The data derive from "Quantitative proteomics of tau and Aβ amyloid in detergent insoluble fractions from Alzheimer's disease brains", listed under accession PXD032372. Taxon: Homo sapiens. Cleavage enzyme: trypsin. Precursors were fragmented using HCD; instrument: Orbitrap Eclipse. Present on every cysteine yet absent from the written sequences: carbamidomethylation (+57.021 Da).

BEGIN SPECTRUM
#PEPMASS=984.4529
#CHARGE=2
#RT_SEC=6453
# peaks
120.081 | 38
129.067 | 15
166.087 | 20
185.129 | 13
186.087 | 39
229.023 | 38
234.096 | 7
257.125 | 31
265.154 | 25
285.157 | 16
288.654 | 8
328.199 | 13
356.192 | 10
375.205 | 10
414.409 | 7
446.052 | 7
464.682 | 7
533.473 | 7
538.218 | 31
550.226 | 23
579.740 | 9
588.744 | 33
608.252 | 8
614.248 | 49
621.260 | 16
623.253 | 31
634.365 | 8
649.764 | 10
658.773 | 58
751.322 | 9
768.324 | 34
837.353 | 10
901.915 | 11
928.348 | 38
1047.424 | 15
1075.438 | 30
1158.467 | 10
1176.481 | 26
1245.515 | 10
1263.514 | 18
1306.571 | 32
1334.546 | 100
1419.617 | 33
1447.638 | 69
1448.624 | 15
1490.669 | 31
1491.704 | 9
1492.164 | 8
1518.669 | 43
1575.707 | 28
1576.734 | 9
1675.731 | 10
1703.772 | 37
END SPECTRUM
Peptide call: DRYDAFCFTSALAGQVF (confidence 0.99)
Calculated mass: 1966.8883 Da | Mass error: +1.5 ppm | Bonds covered: 13 of 16 | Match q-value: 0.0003 | From protein: Hyaluronan and proteoglycan link protein 2 (HAPLN2, Q9GZV7) | Species: Homo sapiens | Observed mass: 1966.891 Da | Termini: one end was not made by the enzyme
Explained peaks: 120.08 = imm(F), 129.07 = int. AG, 166.09 = y1+, 185.13 = int. AL, 186.09 = int. GQ, 257.13 = int. AGQ, 265.15 = y2+, 285.16 = int. GQV, 356.19 = int. AGQV, 375.21 = y3-H2O+, 538.22 = b8++, 550.23 = b4+, 579.74 = b9-H2O++, 588.74 = b9++, 621.26 = b5+, 623.25 = b10-H2O++, 634.37 = y6+, 658.77 = b11-H2O++, 751.32 = b13-NH3++, 768.32 = b6+, 901.92 = b16++, 928.35 = b7+, 1075.44 = b8+, 1158.47 = b9-H2O+, 1176.48 = b9+, 1245.52 = b10-H2O+, 1263.51 = b10+, 1334.55 = b11+, 1447.64 = b12+, 1490.67 = a13+, 1518.67 = b13+, 1575.71 = b14+, 1703.77 = b15+